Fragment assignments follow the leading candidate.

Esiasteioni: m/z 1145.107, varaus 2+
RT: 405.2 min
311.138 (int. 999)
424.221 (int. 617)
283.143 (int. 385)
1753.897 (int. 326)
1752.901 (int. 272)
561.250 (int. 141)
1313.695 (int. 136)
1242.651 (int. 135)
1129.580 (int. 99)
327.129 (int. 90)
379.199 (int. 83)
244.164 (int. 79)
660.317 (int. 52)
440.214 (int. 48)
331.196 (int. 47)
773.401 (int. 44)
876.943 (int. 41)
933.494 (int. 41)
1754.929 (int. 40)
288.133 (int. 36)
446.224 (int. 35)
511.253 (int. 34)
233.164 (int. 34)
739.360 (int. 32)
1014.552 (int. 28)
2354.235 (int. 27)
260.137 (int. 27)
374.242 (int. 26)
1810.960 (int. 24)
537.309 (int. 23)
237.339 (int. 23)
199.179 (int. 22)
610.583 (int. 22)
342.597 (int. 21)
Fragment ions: 244.164 [y(2) +PK], 331.196 [y(3) +S], 446.224 [y(4) +D], 561.250 [y(5) +D], 660.317 [y(6) +V], 773.401 [y(7) +L], 1014.552 [y(9) +QL], 1129.580 [y(10) +D], 1242.651 [y(11) +L], 1313.695 [y(12) +A], 1752.901 [y(16)], 876.943 [y(16)^2], 933.494 [y(17)^2 +L], 311.138 [b(2) +YF], 424.221 [b(3) +I], 537.309 [b(4) +L], 283.143 [a(2)], 327.129 [PDN internal], 374.242 [FIL internal], 440.214 [LPDN internal], 511.253 [PDNLA internal], 1753.897 [y(16)+i]
ID: YFILPDNLALDQLLVDDSPK
How sure: 0.99
Other candidates: none
Modified residues: none | Intensity explained: 90% | Backbone bonds with an ion: 13 of 19 | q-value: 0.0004 | From protein: Small nuclear ribonucleoprotein Sm D1 (TRIADDRAFT_55621, B3RVE2) | Residues: 67-86 | Precursor neutral mass: 2288.199 Da | Stretches of unproven order: Y1-F2, P5-L8, Q12-L13, P19-K20

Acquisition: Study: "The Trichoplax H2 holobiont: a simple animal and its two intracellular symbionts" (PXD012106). Source organism: Trichoplax sp. H2. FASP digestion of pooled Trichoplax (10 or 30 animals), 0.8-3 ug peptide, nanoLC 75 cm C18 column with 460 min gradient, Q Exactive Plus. Sample details: material: whole animals. The sample was digested using trypsin. Tandem mass spectra were obtained by HCD.